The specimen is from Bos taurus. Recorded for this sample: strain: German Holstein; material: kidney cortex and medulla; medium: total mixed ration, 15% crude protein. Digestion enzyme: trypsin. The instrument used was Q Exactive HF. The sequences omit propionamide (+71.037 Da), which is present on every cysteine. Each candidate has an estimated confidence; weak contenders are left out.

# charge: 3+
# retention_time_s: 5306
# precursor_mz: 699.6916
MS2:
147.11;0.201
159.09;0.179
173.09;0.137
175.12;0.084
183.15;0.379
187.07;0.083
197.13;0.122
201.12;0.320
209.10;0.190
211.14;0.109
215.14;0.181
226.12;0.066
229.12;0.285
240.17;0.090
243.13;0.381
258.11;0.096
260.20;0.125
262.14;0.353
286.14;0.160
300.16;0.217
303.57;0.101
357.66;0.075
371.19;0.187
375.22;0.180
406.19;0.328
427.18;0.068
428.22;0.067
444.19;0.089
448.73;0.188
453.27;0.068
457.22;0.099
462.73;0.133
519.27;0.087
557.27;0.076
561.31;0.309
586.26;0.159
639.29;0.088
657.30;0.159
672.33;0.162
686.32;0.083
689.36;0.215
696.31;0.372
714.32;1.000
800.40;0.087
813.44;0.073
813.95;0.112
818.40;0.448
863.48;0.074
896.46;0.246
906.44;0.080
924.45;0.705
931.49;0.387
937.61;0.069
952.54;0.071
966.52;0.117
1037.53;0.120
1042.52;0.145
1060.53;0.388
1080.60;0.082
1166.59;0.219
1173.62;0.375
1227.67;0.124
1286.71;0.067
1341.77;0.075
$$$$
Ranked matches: {"HATFEAGPILELEQWIDK": 0.99}
Mods: none | Formula: C97H145N23O29 | Theoretical neutral mass: 2096.0579 Da | Precursor mass error: -2.3 ppm | Share of listed intensity explained: 81% | Protein match: Corrinoid adenosyltransferase MMAB (MMAB, Q58D49) | Organism: Bos taurus | Measured neutral mass: 2096.053 Da
Peak annotations: 147.11 (y1) | 262.14 (y2) | 375.22 (y3) | 561.31 (y4) | 689.36 (y5) | 818.40 (y6) | 931.49 (y7) | 1060.53 (y8) | 1173.62 (y9) | 1286.71 (y10) | 209.10 (b2) | 457.22 (b4) | 586.26 (b5) | 657.30 (b6) | 714.32 (b7) | 357.66 (b7++) | 406.19 (b8++) | 924.45 (b9) | 462.73 (b9++) | 1037.53 (b10) | 519.27 (b10++) | 1166.59 (b11) | 672.33 (y5-NH3) | 800.40 (y6-H2O) | 1042.52 (y8-H2O) | 639.29 (b6-H2O) | 696.31 (b7-H2O) | 906.44 (b9-H2O) | 896.46 (a9) | 173.09 (AT internal) | 183.15 (PI-CO internal) | 201.12 (ID-CO internal) | 211.14 (PI internal) | 215.14 (LE-CO internal) | 229.12 (ID internal) | 243.13 (LE internal) | 258.11 (EQ internal) | 371.19 (LEQ internal) | 444.19 (EQW internal) | 453.27 (PILE internal) | 557.27 (LEQW internal) | 159.09 (imm(W))